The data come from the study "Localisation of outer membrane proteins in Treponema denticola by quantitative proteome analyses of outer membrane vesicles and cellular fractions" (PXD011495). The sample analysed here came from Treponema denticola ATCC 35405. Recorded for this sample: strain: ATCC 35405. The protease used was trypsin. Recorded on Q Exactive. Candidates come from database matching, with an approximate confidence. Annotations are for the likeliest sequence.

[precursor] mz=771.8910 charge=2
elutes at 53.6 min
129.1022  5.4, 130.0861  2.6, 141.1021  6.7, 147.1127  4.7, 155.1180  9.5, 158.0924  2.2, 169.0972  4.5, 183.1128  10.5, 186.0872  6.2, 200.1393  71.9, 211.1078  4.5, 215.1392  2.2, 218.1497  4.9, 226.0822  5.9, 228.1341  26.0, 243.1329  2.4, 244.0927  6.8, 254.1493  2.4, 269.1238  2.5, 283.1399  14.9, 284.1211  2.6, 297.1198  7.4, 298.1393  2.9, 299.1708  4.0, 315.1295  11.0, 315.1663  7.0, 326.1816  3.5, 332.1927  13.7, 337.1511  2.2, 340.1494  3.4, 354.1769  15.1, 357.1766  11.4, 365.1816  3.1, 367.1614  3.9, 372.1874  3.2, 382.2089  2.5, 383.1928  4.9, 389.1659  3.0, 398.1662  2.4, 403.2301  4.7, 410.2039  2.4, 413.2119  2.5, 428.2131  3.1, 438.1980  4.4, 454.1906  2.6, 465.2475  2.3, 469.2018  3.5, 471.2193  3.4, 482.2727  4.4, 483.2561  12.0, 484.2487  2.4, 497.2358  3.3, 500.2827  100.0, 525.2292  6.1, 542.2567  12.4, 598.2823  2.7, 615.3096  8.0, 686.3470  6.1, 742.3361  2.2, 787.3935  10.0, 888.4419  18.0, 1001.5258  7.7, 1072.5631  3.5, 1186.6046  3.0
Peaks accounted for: y1 +K at 147.1127 | y2 +A at 218.1497 | y3 +N at 332.1927 | y4 +A at 403.2301 | y5 +P at 500.2827 | y6 +D at 615.3096 | y7 +A at 686.3470 | y8 +T at 787.3935 | y9 +T at 888.4419 | y10 +L at 1001.5258 | y11 +A at 1072.5631 | y12 +N at 1186.6046 | b2 +NI at 228.1341 | b3 +E at 357.1766 | b4 +N at 471.2193 | b5 +A at 542.2567 | y1-18 at 129.1022 | y1-17 at 130.0861 | y3-17 at 315.1663 | y5-17 at 483.2561 | y6-17 at 598.2823 | b2-17 at 211.1078 | b3-17 at 340.1494 | b4-17 at 454.1906 | b5-17 at 525.2292 | a2 at 200.1393 | internal PA-28 at 141.1021 | internal NA-28 at 158.0924 | internal PA at 169.0972 | internal NA at 186.0872 | internal LT at 215.1392 | internal EN-18 at 226.0822 | internal IE at 243.1329 | internal EN at 244.0927 | internal PAN at 283.1399 | internal ENA-18 at 297.1198 | internal NAL at 299.1708 | internal ENA at 315.1295 | internal PANA at 354.1769 | internal TTAD at 389.1659 | internal DPAN at 398.1662 | internal IENA at 428.2131
Proposed peptide: NIENALTTADPANAK - confident, 99%
Molecular formula: C64H107N19O25
Monoisotopic mass: 1541.7686 Da
Precursor mass error: -0.7 ppm
Matched intensity: 85%
Protein: ABC transporter, substrate-binding protein, putative (TDE_2226, Q73KJ2)
Organism: Treponema denticola
Order not shown by the fragments: N1-I2